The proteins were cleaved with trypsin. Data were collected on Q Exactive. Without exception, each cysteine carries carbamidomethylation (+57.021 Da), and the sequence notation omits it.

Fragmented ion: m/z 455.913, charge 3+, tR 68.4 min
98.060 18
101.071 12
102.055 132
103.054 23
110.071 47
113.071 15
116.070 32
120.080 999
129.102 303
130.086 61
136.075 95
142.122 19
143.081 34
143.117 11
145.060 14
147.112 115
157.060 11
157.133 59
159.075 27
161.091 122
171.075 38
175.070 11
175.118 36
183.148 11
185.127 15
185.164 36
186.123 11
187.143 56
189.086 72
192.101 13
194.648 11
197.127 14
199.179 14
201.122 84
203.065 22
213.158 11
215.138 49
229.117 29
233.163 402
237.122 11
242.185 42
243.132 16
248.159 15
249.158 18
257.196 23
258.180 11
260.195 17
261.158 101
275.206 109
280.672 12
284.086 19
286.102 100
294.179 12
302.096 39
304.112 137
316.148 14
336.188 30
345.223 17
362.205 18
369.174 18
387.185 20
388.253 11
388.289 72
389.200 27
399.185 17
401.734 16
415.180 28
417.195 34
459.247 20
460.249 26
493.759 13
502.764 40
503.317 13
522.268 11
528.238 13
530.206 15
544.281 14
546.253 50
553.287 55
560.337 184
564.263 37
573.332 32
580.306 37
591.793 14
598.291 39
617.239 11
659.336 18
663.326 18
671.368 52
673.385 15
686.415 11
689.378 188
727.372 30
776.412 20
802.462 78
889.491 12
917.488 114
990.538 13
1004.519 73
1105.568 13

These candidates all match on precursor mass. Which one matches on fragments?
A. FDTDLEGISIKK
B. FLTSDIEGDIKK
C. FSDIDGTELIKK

B (FLTSDIEGDIKK). Count the b and y ions that match: 4 for A, 19 for B and 4 for C.

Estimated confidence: near certain
Identified fragments:
147.112,y1
275.206,y2
388.289,y3
194.648,y3 2+
503.317,y4
560.337,y5
280.672,y5 2+
689.378,y6
802.462,y7
401.734,y7 2+
917.488,y8
459.247,y8 2+
1004.519,y9
502.764,y9 2+
1105.568,y10
553.287,y10 2+
261.158,b2
362.205,b3
564.263,b5
129.102,y1-H2O
130.086,y1-NH3
257.196,y2-H2O
258.180,y2-NH3
671.368,y6-H2O
336.188,y6-H2O 2+
493.759,y9-H2O 2+
544.281,y10-H2O 2+
546.253,b5-H2O
659.336,b6-H2O
233.163,a2
161.091,internal TS-CO
171.075,internal TS-H2O
175.070,internal SD-CO
187.143,internal LT-CO
189.086,internal TS
197.127,internal LT-H2O
201.122,internal DI-CO
203.065,internal SD
215.138,internal LT
229.117,internal DI
242.185,internal IK
243.132,internal IE
284.086,internal EGD-H2O
286.102,internal TSD-H2O
302.096,internal EGD
304.112,internal TSD
316.148,internal SDI
415.180,internal DIEG
417.195,internal LTSD
102.055,imm. E
120.080,imm. F